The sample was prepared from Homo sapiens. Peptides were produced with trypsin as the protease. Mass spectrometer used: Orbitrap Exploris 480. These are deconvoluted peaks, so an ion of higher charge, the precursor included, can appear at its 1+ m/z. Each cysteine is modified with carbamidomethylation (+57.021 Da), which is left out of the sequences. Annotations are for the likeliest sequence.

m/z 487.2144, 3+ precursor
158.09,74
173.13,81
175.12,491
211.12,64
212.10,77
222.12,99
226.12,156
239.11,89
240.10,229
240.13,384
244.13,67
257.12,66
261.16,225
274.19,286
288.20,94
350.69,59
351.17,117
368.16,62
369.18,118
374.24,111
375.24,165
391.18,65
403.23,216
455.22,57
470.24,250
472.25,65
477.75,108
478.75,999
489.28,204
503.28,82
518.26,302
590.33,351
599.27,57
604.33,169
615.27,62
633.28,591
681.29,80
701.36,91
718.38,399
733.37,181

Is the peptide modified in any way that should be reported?
Yes. To be listed: cyclisation to pyroglutamate on the N-terminus.

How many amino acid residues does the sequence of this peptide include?
12 residues.

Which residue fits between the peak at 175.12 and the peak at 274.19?
The gap is 99.07, which matches valine (V), residue mass 99.07.

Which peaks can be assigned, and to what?
175.12 (y1 +R), 274.19 (y2 +V), 403.23 (y3 +E), 518.26 (y4 +D), 633.28 (y5 +D), 240.13 (b2 +(-17.03)-QK), 455.22 (b4 +NT), 158.09 (y1-17), 615.27 (y5-18), 222.12 (b2-18), 681.29 (b6-17)

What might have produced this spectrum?
(-17.03)-QKNTNEEDDEVR
Match probability: 0.99

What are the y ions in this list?
y1, y2, y3, y4 and y5.

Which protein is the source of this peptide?
Double-strand break repair protein MRE11 (MRE11, P49959), residues 509 to 520.